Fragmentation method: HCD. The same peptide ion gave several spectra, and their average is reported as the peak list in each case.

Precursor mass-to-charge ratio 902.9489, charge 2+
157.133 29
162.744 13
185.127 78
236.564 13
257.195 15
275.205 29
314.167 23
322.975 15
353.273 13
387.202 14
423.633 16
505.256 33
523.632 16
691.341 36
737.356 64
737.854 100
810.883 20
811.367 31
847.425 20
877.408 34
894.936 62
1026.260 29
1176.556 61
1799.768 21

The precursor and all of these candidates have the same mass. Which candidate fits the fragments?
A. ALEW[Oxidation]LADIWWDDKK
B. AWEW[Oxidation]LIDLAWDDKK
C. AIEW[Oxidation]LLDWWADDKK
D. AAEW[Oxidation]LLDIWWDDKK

A, which is ALEW[Oxidation]LADIWWDDKK.

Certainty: 99%
Identified fragments: 157.133 -> a2, 185.127 -> b2, 257.195 -> y2-H2O, 275.205 -> y2, 314.167 -> b3, 387.202 -> int(W[Oxidation]LA), 505.256 -> y4, 691.341 -> y5, 737.356 -> y11-H2O++, 737.854 -> y11-NH3++, 810.883 -> y12++, 877.408 -> y6, 1176.556 -> y9